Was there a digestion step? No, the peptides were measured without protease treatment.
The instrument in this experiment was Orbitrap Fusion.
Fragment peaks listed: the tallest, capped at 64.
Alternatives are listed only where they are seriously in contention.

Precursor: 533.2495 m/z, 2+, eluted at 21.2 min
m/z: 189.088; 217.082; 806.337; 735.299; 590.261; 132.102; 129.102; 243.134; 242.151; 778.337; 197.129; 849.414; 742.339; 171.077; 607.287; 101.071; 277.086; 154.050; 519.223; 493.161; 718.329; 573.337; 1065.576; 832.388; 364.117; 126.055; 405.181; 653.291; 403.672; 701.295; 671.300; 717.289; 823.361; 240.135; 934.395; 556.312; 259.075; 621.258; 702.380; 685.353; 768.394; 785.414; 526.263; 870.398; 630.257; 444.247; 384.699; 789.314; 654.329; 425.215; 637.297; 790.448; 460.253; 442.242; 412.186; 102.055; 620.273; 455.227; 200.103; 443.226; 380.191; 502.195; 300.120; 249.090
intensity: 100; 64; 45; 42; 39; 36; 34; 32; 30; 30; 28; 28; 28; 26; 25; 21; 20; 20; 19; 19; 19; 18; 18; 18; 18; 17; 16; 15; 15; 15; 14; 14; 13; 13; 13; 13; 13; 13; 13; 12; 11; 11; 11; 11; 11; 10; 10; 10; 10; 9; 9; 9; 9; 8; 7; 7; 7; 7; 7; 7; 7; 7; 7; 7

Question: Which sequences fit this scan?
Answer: SEM(+15.99)EKNAQI
How sure: high
Next best: -

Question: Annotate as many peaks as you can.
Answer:
  189.088 a2+
  217.082 b2+
  806.337 b7+
  735.299 b6+
  132.102 y1+
  243.134 y2-NH3+
  242.151 y2-H2O+
  778.337 a7+
  849.414 y7+
  742.339 b7-CH4SO+
  101.071 immonium Q
  277.086 internal EM(+15.99)
  519.223 internal M(+15.99)EKN
  493.161 b4+
  573.337 y5+
  832.388 y7-NH3+
  364.117 b3+
  405.181 internal M(+15.99)EK
  403.672 b7++
  671.300 b6-CH4SO+
  717.289 b6-H2O+
  934.395 b8+
  556.312 y5-NH3+
  259.075 internal EM(+15.99)-H2O
  621.258 b5+
  702.380 y6+
  685.353 y6-NH3+
  785.414 y7-CH4SO+
  870.398 b8-CH4SO+
  789.314 b7-NH3+
  425.215 y7++
  442.242 internal KNAQ
  102.055 immonium E
  200.103 internal AQ
  443.226 internal EKNA
  300.120 b3-CH4SO+
  249.090 internal EM(+15.99)-CO

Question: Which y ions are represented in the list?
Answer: y1, y5, y6 and y7.

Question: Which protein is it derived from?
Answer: Pericentrin (PCNT, O95613), residues 334 to 342.

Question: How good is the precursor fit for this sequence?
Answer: The m/z calculates to 533.2477, so the error is +3.4 ppm.